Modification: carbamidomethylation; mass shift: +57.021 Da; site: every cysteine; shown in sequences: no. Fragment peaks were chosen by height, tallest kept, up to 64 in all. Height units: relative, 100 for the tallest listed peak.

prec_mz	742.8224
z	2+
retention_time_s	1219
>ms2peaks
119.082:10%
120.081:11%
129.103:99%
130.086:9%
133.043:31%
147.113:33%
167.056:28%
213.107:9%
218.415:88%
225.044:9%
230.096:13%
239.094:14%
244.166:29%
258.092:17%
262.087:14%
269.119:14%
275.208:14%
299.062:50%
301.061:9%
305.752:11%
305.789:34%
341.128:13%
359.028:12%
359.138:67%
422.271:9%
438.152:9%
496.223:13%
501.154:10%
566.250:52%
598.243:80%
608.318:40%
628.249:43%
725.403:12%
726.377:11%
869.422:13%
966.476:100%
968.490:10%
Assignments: 147.113 y1; 275.208 y2; 422.271 y3; 869.422 y7; 966.476 y8; 258.092 b2; 359.138 b3; 129.103 y1-18; 130.086 y1-17; 341.128 b3-18; 501.154 b4-18; 133.043 a1; 230.096 a2; 120.081 imm F
Peptide: CPTCPDACTFKK
Certainty: 99%
PTMs: only the fixed ones
Molecular formula: C61H97N17O20S3
Intensity explained: 42%
Cleavages seen: 7 of 11
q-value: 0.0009
From protein: Integrin beta-3 (ITGB3, P05106)
Order not shown by the fragments: C1-P2, D6-T9

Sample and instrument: organism=Homo sapiens. Conditions of this sample: material: HDL from plasma; clinical group: healthy control (potential kidney donor). Proteolysis: trypsin. Instrument for these spectra: Q Exactive.